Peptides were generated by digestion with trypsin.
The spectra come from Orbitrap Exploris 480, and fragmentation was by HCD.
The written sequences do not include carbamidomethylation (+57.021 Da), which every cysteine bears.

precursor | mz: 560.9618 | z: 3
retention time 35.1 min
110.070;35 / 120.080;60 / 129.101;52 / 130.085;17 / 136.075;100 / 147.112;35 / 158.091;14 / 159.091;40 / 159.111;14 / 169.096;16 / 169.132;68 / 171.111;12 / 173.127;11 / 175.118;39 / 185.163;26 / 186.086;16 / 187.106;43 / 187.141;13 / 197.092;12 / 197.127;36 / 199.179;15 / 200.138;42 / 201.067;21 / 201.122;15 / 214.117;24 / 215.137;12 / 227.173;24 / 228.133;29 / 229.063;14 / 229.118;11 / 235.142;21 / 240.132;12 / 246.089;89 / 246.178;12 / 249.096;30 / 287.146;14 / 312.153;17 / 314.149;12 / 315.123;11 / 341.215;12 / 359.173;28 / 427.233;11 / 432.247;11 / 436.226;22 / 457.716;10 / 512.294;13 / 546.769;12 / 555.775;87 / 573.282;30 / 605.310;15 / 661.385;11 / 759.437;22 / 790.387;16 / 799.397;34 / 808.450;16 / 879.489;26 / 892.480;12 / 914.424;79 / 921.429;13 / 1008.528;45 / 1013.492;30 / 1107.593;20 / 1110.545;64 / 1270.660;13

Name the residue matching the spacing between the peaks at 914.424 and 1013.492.
The spacing of 99.068 matches valine (V), whose residue mass is 99.068.

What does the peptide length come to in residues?
Residues: 15.

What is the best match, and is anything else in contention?
MNILVPVDGTEHSLR
Confidence: very strong

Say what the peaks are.
110.070 = imm(H) | 158.091 = y(1)-NH3 | 175.118 = y(1) | 229.063 = b(2)-NH3 | 246.089 = b(2) | 312.153 = int(PVD) | 341.215 = int(NIL) | 359.173 = b(3) | 457.716 = y(8)++ | 512.294 = y(4) | 546.769 = y(10)-H2O++ | 555.775 = y(10)++ | 605.310 = y(11)++ | 799.397 = y(7) | 914.424 = y(8) | 1013.492 = y(9) | 1110.545 = y(10)
Likely also present: VNAEYVEAFTKGEVK/3 at m/z 561.96, with 147.112 = y(1) | 214.117 = b(2) | 246.178 = y(2) | 661.385 = y(6) | 808.450 = y(7) | 879.489 = y(8) | 1008.528 = y(9) | 1107.593 = y(10) | 1270.660 = y(11)